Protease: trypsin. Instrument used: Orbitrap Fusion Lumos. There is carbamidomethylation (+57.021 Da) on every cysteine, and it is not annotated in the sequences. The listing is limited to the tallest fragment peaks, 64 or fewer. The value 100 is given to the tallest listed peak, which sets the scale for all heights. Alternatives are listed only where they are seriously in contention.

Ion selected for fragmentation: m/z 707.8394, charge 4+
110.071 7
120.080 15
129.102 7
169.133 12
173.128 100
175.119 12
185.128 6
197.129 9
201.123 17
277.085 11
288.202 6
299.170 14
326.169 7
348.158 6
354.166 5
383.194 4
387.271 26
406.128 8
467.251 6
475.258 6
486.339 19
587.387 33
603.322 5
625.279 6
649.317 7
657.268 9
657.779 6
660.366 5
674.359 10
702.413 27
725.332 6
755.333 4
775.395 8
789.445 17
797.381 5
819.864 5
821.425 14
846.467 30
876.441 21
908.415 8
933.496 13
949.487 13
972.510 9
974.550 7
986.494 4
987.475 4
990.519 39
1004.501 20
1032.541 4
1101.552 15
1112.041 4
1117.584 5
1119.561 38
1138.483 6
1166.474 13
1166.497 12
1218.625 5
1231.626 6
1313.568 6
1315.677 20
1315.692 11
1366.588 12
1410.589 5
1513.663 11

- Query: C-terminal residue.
  Arginine (R)

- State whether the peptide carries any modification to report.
  Yes. Modification list: oxidation on M3.

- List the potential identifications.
  #1 SIM(ox)EECGGVHIHFPVEGSGSDTVVIR (99%)

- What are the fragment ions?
  175.119 y1 +R
288.202 y2 +I
387.271 y3 +V
486.339 y4 +V
587.387 y5 +T
702.413 y6 +D
789.445 y7 +S
846.467 y8 +G
933.496 y9 +S
467.251 y9 2+
990.519 y10 +G
1119.561 y11 +E
1218.625 y12 +V
1315.692 y13 +P
1112.041 y21 2+
201.123 b2 +SI
348.158 b3 +M(ox)
1366.588 b12
1513.663 b13 +F
972.510 y10-H2O
1101.552 y11-H2O
173.128 a2
169.133 PV-CO internal
197.129 PV internal
277.085 M(ox)E internal
326.169 PVE internal
383.194 PVEG internal
406.128 M(ox)EE internal
110.071 imm(H)
120.080 imm(F)